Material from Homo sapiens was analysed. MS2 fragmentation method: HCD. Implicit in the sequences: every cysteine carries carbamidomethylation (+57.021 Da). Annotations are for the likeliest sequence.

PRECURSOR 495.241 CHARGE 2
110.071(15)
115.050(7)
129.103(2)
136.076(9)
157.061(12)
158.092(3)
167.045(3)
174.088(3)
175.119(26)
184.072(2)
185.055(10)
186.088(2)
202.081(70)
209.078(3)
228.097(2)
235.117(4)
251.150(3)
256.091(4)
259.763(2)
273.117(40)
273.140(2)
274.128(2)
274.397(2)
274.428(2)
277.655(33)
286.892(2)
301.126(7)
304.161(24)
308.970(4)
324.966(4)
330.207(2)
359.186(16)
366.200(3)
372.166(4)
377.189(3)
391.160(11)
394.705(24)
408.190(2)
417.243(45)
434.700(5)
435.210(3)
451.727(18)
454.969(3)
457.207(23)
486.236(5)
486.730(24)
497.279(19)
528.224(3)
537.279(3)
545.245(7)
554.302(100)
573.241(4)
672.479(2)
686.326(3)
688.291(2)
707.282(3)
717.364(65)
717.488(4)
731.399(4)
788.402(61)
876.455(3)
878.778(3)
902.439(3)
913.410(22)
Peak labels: 175.119: y1+ +R | 304.161: y2+ +E | 417.243: y3+ +I | 554.302: y4+ +H | 277.655: y4++ | 717.364: y5+ +Y | 359.186: y5++ | 788.402: y6+ +A | 394.705: y6++ | 902.439: y7+ +N | 451.727: y7++ | 202.081: b2+ +SN | 273.117: b3+ +A | 573.241: b5+ +YH | 686.326: b6+ +I | 408.190: b7++ +E | 158.092: y1-NH3+ | 537.279: y4-NH3+ | 184.072: b2-H2O+ | 185.055: b2-NH3+ | 256.091: b3-NH3+ | 174.088: a2+ | 545.245: a5+ | 486.236: parent-H2O++ | 486.730: parent-NH3++ | 186.088: int. NA | 251.150: int. HI | 301.126: int. YH | 372.166: int. AYH | 110.071: immonium H | 136.076: immonium Y
Ranked matches:
#1 SNAYHIER 99%
Chemical formula: C42H64N14O14
Share of listed intensity explained: 79%
Protein match: Beta-crystallin A3 (CRYBA1, P05813)
Taxon: Homo sapiens
Measured neutral mass: 988.467 Da
Order not fixed by the main ion series: none